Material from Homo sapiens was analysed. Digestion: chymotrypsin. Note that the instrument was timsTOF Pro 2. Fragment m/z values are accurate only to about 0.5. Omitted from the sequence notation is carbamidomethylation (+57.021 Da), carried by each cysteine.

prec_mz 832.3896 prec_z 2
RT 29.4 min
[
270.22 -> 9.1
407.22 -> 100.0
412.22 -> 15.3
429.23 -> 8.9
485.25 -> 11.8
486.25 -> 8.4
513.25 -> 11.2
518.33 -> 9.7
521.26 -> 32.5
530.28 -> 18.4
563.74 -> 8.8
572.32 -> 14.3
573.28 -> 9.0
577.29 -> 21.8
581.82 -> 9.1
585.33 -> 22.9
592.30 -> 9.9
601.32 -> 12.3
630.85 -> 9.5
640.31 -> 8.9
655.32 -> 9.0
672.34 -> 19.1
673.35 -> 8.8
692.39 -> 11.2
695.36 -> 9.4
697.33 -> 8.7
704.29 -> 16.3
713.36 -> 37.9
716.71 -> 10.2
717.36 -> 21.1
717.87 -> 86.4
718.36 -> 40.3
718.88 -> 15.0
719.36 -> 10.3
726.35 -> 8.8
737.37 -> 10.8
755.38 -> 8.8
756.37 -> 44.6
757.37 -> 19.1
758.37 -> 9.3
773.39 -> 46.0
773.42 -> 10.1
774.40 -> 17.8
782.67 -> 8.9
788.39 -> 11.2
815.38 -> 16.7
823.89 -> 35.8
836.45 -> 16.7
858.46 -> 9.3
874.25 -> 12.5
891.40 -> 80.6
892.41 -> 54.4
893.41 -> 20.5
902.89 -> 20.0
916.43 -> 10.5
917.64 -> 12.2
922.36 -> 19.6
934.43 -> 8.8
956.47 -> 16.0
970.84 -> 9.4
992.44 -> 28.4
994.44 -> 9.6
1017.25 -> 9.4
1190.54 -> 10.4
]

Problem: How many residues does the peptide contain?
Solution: The peptide has 17 residues.

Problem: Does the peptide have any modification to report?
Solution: No, there is none to report.

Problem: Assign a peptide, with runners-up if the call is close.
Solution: NLSNTAATPAMANPSGF (99%)

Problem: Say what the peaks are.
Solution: y4 407.22; b4-NH3 412.22; b4 429.23; b5-NH3 513.25; y5 521.26; b5 530.28; y6 592.30; b6 601.32; b7-NH3 655.32; b7 672.34; b7 isotope 673.35; b8-H2O 755.38; b8-NH3 756.37; b8-NH3 isotope 757.37; b8 773.39; y9 891.40; y9 isotope 892.41; y10 992.44

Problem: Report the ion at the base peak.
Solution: You are looking at y4 at m/z 407.22, which corresponds to the last 4 residues (PSGF), charge 1+.

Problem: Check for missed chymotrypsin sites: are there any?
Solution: 1 in total, after L2.